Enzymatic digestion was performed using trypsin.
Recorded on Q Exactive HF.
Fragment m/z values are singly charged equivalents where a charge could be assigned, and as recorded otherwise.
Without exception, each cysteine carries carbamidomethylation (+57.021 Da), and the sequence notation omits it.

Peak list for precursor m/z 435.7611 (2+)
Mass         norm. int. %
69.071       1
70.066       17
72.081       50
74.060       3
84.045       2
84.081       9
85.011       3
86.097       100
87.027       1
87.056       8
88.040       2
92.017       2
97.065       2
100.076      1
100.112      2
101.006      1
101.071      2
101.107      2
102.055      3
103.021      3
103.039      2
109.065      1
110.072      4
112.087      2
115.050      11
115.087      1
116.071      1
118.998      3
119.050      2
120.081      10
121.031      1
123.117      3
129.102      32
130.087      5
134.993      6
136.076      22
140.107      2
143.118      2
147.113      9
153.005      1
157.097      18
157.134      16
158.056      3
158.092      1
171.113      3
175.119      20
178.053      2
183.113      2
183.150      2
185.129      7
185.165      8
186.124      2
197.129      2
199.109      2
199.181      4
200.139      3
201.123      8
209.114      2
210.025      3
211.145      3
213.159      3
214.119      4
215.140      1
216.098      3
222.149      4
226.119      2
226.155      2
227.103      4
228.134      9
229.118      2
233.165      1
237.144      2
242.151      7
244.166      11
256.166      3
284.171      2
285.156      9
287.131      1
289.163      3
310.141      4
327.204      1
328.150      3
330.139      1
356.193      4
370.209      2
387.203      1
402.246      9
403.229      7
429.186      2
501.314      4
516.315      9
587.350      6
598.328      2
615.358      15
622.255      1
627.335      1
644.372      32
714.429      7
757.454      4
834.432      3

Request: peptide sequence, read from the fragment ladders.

Converting the precursor at m/z 435.7611 (2+) to neutral mass gives 869.508 Da.

From a start of water plus a proton (19.018), the y ions read from the C-terminal end:
y1 175.119: +156.101 = R
y2 289.163: +114.044 = N
y3 402.246: +113.083 = L/I
y4 501.314: +99.068 = V
y5 615.358: +114.044 = N
y6 714.429: +99.071 = V
The last y ion falls 156.09 short of MH+, which corresponds to tentatively R, or G + V, order unknown

The b series goes from the N-terminus, and its starting value is a proton (1.007):
b(n) 157.097: +156.090 = tentatively R, or G + V, order unknown
b(n) 256.166: +99.069 = V
b(n) 370.209: +114.043 = N

These steps get as far as [156.090]VNVLNR, leaving the gaps open. Leu and Ile weigh the same, so both are written L.

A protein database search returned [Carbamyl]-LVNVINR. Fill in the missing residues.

156.090 Da is [Carbamyl]-L, whose residues add up to 156.090.
Whole peptide: calculated 869.508 Da, measured 869.508.

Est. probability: 90%
Peak identities: 72.081 (V immonium) | 86.097 (L/I immonium) | 87.056 (N immonium) | 112.087 (R-NH3 immonium) | 129.102 (a1) | 157.097 (b1) | 158.092 (y1-NH3) | 175.119 (y1) | 185.165 (internal-VI-CO) | 186.124 (internal-VN-CO) | 200.139 (internal-IN-CO) | 213.159 (internal-VI) | 214.119 (internal-VN) | 228.134 (internal-IN) | 256.166 (b2) | 289.163 (y2) | 327.204 (internal-NVI) | 370.209 (b3) | 402.246 (y3) | 501.314 (y4) | 598.328 (y5-NH3) | 615.358 (y5) | 714.429 (y6)